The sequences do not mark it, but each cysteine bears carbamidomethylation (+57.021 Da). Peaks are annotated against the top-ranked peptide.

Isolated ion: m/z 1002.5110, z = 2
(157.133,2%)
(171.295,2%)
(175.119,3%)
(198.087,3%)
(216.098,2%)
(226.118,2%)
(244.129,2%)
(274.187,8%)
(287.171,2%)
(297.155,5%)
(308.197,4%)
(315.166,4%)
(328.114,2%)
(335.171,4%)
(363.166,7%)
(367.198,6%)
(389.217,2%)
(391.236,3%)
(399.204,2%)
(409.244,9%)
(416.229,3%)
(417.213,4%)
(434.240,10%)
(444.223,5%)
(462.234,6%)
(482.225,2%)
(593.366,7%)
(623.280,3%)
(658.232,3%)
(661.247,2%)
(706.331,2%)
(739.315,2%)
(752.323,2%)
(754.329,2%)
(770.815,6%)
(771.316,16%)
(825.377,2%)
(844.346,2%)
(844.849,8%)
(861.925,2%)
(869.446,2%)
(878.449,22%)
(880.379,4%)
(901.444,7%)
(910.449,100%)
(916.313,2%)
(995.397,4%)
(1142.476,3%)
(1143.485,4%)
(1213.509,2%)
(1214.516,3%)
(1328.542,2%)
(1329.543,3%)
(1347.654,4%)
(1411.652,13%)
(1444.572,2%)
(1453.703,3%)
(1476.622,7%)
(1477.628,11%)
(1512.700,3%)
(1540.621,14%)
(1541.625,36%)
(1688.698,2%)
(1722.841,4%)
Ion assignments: [(367.198, "y3"), (482.225, "y4"), (825.377, "y9"), (1411.652, "y15"), (706.331, "y15++"), (1512.700, "y16"), (1722.841, "y18"), (861.925, "y18++"), (910.449, "y19++"), (593.366, "b6"), (1347.654, "y15-CH4SO"), (878.449, "y19-CH4SO++"), (901.444, "y19-H2O++"), (157.133, "a2"), (198.087, "int(ASG-H2O)"), (216.098, "int(ASG)"), (308.197, "int(LPP)"), (409.244, "int(PPLT)")]
Proposed sequence: ALPPLTPM(ox)TGALASGGAN(deam)GYK (high, 85%) / other (very low, 15%)
Modifications: oxidation on M8 and deamidation on N18; Formula: C88H142N22O29S; Mass error: +2.0 ppm; Order not fixed by the main ion series: A1-L2, P4-L5, P7-L12, A13-A17, G19-K21

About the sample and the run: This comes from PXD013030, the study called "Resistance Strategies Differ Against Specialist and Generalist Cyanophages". Proteins were digested with trypsin. Data were collected with HCD fragmentation on Q Exactive.